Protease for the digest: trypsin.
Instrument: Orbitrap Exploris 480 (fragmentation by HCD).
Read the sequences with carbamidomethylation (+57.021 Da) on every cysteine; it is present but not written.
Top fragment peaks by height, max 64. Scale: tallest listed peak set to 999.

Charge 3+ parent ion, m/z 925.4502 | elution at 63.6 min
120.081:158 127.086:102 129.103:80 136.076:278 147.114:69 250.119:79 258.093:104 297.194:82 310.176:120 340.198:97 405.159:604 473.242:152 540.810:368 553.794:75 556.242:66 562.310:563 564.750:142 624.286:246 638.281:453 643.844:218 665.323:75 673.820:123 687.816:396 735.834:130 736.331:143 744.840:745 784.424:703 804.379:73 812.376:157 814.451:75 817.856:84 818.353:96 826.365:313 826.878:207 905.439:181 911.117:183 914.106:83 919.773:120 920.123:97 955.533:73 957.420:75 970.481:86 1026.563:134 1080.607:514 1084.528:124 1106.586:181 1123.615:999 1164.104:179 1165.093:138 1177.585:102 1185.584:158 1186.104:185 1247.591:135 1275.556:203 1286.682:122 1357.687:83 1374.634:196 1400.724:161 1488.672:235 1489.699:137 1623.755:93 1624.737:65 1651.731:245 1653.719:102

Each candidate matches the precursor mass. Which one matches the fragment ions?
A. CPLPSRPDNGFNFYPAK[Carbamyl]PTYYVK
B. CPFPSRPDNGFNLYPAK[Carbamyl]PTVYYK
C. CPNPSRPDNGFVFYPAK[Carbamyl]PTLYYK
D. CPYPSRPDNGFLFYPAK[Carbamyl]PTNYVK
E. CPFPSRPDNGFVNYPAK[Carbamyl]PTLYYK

Best fit: E
The counts of b and y ions that match are 2 for A, 10 for B, 15 for C, 3 for D and 24 for E.

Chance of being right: 0.90
Annotated peaks: 147.11 [y1 +K], 310.18 [y2 +Y], 473.24 [y3 +Y], 784.42 [y6 +PTL], 955.53 [y7 +K[Carbamyl]], 1026.56 [y8 +A], 1123.62 [y9 +P], 562.31 [y9++], 1286.68 [y10 +Y], 643.84 [y10++], 1400.72 [y11 +N], 1185.58 [y20++], 258.09 [b2 +CP], 405.16 [b3 +F], 957.42 [b8], 564.75 [b10++ +NG], 1275.56 [b11 +F], 638.28 [b11++], 1374.63 [b12 +V], 687.82 [b12++], 1488.67 [b13 +N], 744.84 [b13++], 1651.73 [b14 +Y], 826.37 [b14++], 129.10 [y1-H2O], 1106.59 [y9-NH3], 553.79 [y9-NH3++], 556.24 [b10-NH3++], 735.83 [b13-H2O++], 736.33 [b13-NH3++], 817.86 [b14-NH3++], 919.77 [p-NH3+++], 340.20 [int. PAK[Carbamyl]], 120.08 [immonium F], 136.08 [immonium Y], 818.35 [b14-NH3++ iso1]